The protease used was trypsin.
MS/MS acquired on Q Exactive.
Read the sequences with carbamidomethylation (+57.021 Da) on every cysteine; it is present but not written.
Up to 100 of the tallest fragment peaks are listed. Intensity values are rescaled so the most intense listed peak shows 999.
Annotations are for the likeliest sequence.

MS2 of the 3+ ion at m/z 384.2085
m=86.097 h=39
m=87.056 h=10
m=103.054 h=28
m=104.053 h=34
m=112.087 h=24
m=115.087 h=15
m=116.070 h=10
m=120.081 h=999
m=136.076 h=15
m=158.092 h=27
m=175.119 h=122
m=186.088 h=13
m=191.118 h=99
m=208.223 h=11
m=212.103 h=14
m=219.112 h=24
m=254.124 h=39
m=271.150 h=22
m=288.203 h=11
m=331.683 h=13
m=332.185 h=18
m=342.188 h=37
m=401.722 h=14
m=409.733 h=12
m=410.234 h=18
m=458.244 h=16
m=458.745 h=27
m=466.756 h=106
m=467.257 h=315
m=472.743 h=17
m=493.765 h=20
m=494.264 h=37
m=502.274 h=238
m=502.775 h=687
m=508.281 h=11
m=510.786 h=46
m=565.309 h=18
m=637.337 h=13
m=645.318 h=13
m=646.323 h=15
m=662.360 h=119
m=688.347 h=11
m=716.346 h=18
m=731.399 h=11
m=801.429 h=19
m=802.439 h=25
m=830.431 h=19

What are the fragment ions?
{"175.119": "y1", "288.203": "y2", "565.309": "y5", "662.360": "y6", "331.683": "y6(2+)", "409.733": "y7(2+)", "466.756": "y8(2+)", "502.274": "y9(2+)", "219.112": "b2", "158.092": "y1-NH3", "801.429": "y7-NH3", "458.244": "y8-NH3(2+)", "493.765": "y9-NH3(2+)", "191.118": "a2", "186.088": "internal AN", "212.103": "internal PGG", "271.150": "internal NR", "342.188": "internal ANR", "86.097": "imm. L/I", "87.056": "imm. N", "112.087": "imm. R-NH3", "120.081": "imm. F", "136.076": "imm. Y"}

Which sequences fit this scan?
FANRPGGYLR, probability 0.99

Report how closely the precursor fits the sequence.
From the calculated m/z, 384.2087, an error of -0.6 ppm follows.